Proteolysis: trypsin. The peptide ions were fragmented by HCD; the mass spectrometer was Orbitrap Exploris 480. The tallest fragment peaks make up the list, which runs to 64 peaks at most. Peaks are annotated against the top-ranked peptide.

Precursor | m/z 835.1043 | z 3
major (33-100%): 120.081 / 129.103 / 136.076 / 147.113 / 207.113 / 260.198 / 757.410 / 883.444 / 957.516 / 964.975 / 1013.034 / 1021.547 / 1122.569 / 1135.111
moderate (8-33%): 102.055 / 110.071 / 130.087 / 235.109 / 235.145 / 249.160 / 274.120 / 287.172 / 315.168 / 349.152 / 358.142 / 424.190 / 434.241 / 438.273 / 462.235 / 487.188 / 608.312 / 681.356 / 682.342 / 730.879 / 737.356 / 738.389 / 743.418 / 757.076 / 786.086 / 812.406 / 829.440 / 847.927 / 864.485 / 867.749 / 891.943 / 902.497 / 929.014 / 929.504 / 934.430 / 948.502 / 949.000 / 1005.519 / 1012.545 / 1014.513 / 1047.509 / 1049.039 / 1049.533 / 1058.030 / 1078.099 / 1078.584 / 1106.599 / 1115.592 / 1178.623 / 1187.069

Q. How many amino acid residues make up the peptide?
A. 22 amino acid residues.

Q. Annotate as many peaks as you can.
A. 102.055: immonium E, 120.081: immonium F, 129.103: y(1)-H2O, 130.087: y(1)-NH3, 147.113: y(1), 207.113: a(2), 235.109: b(2), 260.198: y(2), 274.120: b(3)-H2O, 315.168: int(SGGI), 349.152: b(4), 434.241: a(5), 462.235: b(5), 743.418: y(12)^2, 757.076: y(20)^3, 757.410: y(20)^3 M+1, 786.086: y(21)^3, 829.440: p-NH3^3, 864.485: y(14)^2, 929.014: y(15)^2, 948.502: y(16)-H2O^2, 949.000: y(16)-NH3^2, 957.516: y(16)^2, 1012.545: y(17)-H2O^2, 1013.034: y(17)-NH3^2, 1021.547: y(17)^2, 1078.099: y(18)^2, 1106.599: y(19)^2, 1122.569: b(20)^2, 1135.111: y(20)^2, 1178.623: y(21)^2

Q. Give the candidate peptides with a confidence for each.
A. FSGGIQGEIEKEIVERENLDLK (confidence 90%)
Apparently also in the isolation window: LYM[+15.9949]IAEPMEESVYAAYVEGKLHDEDYKK [z=4] - 424.190: b(3), 438.273: y(3), 608.312: b(5), 682.342: y(5), 737.356: b(6), 934.430: y(7), 1047.509: y(8)